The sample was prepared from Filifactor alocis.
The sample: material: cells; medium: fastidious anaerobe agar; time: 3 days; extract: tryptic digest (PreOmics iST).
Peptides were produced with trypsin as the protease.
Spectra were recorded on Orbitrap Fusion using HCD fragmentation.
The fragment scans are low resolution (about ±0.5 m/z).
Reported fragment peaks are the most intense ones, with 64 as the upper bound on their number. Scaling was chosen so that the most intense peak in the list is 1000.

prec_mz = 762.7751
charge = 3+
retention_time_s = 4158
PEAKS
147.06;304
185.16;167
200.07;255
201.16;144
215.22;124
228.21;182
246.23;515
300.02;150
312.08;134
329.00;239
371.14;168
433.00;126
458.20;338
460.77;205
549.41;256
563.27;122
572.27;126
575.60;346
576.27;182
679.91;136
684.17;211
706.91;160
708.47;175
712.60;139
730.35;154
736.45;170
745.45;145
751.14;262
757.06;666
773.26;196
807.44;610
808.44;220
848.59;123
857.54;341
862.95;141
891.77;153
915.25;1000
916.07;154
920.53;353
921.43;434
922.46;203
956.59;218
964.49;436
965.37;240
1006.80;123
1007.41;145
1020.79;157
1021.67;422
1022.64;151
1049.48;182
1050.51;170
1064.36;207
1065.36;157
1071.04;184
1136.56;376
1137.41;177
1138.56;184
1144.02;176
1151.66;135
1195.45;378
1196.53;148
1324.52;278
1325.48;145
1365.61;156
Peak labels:
y1+ 147.06
y2+ 246.23
y4+ 458.20
y6+ 736.45
y7++ 433.00
y8+ 921.43
y9+ 1049.48
y10++ 575.60
y12++ 684.17
b6+ 708.47
b7+ 807.44
b8+ 920.53
b8++ 460.77
b9+ 1021.67
b10+ 1136.56
b12+ 1365.61
b15++ 857.54
b15+++ 572.27
b16++ 915.25
b17++ 964.49
y2-H2O+ 228.21
b15-H2O++ 848.59
prec-H2O+++ 757.06
b7+ isotope 808.44
y8+ isotope 922.46
b9+ isotope 1022.64
b10+ isotope 1137.41
Leading candidate: EVLRPLVITDTQGKYDVIVK
Match confidence: 0.99
Modified residues: none
Calculated mass: 2285.2995 Da
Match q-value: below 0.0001
From protein: Small ribosomal subunit protein uS9 (rpsI, D6GR80)
Location: 47-66
Species: Filifactor alocis
Precursor neutral mass: 2285.303 Da